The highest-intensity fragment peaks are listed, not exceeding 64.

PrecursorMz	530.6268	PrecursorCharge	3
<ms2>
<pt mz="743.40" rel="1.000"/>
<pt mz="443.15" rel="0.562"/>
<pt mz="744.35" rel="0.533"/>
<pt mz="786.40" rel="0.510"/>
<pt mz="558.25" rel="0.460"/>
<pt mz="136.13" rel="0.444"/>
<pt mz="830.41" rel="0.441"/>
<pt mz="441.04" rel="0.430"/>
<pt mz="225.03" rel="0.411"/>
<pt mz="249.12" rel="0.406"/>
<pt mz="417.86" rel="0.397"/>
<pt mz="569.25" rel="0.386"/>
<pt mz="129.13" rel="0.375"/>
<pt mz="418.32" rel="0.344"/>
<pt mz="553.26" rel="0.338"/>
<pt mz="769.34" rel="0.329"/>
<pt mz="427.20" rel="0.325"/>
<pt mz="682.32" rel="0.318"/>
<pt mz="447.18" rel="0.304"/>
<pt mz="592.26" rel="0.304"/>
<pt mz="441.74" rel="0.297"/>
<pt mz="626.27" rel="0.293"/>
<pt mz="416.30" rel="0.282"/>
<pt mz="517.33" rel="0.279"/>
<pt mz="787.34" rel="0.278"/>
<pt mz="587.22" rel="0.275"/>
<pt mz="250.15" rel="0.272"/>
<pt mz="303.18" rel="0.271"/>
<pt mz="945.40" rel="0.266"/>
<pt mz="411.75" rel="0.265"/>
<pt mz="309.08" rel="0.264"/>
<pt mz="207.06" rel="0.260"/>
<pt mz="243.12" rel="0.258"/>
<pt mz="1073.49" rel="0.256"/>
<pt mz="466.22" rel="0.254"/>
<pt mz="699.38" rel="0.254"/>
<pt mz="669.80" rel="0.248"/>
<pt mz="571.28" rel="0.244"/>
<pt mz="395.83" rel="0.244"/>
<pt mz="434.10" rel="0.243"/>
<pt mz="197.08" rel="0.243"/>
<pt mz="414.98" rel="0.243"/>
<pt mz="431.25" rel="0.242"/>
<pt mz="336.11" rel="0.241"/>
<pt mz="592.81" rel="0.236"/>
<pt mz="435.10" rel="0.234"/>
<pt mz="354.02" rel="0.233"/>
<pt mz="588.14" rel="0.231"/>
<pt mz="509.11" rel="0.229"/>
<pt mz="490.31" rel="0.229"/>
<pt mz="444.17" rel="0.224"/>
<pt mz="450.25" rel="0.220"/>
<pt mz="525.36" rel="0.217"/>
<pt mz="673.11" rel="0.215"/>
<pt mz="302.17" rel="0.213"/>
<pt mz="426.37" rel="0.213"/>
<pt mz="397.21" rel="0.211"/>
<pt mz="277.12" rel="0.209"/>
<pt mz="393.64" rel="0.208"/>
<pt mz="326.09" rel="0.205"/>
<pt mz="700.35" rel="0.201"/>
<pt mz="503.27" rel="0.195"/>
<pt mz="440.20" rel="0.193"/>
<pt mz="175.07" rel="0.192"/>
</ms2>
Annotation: 136.13 = imm Y | 175.07 = y1 | 249.12 = a2 | 277.12 = b2 | 303.18 = y2 | 416.30 = y3 | 490.31 = a4 | 517.33 = y4 | 699.38 = b12-H2O++ | 743.40 = y6 | 744.35 = y6 iso1 | 830.41 = y7 | 1073.49 = b9
Suggested sequence: IYLQNQSPETIKR (0.99)
Modified residues: none
Molecular formula: C70H116N20O22
Theoretical neutral mass: 1588.8573 Da
Error: +0.8 ppm
Matched intensity: 25%
Bond coverage: 7 of 12
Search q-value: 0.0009
Protein: Effector-associated domain-containing protein (Tery_1424, Q115V4)
Organism: Trichodesmium erythraeum
Neutral mass: 1588.859 Da
Order taken from the database: I1-Y2, L3-Q6, P8-E9

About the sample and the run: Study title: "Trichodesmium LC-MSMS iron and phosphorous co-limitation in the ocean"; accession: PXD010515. Taxonomy: Trichodesmium erythraeum IMS101. Sample details: strain: IMS101. The protease here was trypsin. Acquired on Orbitrap Fusion. Fragment m/z values are accurate only to about 0.5.